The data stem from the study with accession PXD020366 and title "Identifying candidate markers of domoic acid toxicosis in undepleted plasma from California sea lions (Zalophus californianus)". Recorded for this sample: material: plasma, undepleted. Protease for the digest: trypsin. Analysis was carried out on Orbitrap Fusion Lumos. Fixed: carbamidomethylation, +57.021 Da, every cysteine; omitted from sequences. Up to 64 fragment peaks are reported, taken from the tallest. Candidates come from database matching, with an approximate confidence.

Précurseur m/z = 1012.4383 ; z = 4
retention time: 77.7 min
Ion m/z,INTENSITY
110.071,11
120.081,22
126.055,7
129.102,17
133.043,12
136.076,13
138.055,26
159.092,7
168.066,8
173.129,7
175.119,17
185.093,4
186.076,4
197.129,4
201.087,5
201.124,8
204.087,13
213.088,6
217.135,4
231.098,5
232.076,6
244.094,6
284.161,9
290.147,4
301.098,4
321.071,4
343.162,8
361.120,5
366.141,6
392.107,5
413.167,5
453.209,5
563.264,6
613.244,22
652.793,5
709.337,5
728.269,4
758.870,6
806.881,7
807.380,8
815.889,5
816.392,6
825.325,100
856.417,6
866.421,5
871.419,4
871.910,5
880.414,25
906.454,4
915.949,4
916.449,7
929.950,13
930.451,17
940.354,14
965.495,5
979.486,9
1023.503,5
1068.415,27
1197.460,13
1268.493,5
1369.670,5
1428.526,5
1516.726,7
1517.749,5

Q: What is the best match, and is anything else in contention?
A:
- FPSGTFEQICHLVNEVVSLTEACCAEGADPDCYDR (confident)

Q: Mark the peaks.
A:
175.119 → y1 +R
290.147 → y2 +D
453.209 → y3 +Y
613.244 → y4 +C
728.269 → y5 +D
825.325 → y6 +P
413.167 → y6++
940.354 → y7 +D
1068.415 → y9 +GA
1197.460 → y10 +E
1268.493 → y11 +A
1428.526 → y12 +C
652.793 → b11++
709.337 → b12++ +L
1516.726 → b13 +V
758.870 → b13++
815.889 → b14++ +N
880.414 → b15++ +E
929.950 → b16++ +V
979.486 → b17++ +V
806.881 → b14-H2O++
807.380 → b14-NH3++
871.419 → b15-H2O++
871.910 → b15-NH3++
217.135 → a2
173.129 → int. SL-CO
185.093 → int. PS
201.087 → int. EA
201.124 → int. SL
213.088 → int. DP
231.098 → int. TE
232.076 → int. AC
244.094 → int. NE
321.071 → int. CC
343.162 → int. VNE
361.120 → int. EAC
392.107 → int. ACC
110.071 → imm(H)
120.081 → imm(F)
133.043 → imm(C(cam))
136.076 → imm(Y)
816.392 → b14++ M+1
930.451 → b16++ M+1

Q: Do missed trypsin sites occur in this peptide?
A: None.

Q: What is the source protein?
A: Vitamin D-binding protein (GC, A0A6J2DNB7), residues 66 to 100.

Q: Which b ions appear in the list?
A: b11, b12, b13, b14, b15, b16 and b17.

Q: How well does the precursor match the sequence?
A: The theoretical m/z is 1012.4379, which gives an error of +0.3 ppm.